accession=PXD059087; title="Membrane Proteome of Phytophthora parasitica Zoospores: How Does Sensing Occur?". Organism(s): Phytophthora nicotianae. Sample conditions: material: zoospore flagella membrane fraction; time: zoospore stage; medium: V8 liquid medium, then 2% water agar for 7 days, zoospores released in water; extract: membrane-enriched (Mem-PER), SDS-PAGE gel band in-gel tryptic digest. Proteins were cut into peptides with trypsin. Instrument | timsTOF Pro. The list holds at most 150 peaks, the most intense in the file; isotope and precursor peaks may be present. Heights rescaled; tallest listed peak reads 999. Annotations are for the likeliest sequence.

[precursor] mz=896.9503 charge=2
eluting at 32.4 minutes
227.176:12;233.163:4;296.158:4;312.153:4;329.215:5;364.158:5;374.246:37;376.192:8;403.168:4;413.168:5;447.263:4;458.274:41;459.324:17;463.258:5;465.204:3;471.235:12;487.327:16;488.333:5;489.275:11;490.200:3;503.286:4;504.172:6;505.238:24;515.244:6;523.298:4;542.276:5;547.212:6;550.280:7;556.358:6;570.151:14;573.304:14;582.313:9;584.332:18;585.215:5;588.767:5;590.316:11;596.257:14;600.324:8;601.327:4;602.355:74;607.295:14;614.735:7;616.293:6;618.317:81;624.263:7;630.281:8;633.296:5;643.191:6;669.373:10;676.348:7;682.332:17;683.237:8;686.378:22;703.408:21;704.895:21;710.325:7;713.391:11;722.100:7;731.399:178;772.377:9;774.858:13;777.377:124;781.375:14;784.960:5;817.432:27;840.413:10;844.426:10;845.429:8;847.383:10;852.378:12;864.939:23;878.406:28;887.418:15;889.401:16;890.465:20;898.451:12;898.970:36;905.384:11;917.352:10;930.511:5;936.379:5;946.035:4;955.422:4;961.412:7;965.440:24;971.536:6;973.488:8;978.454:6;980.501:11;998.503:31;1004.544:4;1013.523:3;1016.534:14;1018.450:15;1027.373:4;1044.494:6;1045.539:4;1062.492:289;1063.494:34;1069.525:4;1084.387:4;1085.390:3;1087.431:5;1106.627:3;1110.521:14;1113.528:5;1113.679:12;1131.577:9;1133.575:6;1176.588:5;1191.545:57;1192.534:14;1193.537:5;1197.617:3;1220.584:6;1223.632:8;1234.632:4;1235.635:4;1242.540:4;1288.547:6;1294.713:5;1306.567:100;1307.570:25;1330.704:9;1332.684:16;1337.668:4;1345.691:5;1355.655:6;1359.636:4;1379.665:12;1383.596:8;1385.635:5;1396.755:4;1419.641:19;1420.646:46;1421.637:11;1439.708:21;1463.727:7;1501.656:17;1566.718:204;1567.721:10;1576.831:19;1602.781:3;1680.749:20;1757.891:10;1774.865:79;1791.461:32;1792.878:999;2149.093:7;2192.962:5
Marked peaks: 458.274 (y4) | 573.304 (y5) | 878.406 (y8) | 965.440 (y9) | 1062.492 (y10) | 1191.545 (y11) | 1306.567 (y12) | 1419.641 (y13) | 710.325 (y13 2+) | 1566.718 (y14) | 840.413 (y15 2+) | 227.176 (b2) | 374.246 (b3) | 487.327 (b4) | 602.355 (b5) | 731.399 (b6) | 1016.534 (b9) | 1220.584 (b11) | 1044.494 (y10-H2O) | 1288.547 (y12-H2O) | 1355.655 (y13-CH4SO) | 774.858 (y14-H2O 2+) | 713.391 (b6-H2O) | 703.408 (a6) | 1792.878 (p) | 489.275 (int LFLD) | 490.200 (int PSTGM[+15.9949]) | 488.333 (b4 isotope) | 1063.494 (y10 isotope) | 1307.570 (y12 isotope) | 1567.721 (y14 isotope)
Best hit: ILFLDEPSTGM[+15.9949]DPVSR 50% or IIFLDEPSTGM[+15.9949]DPVSR 50%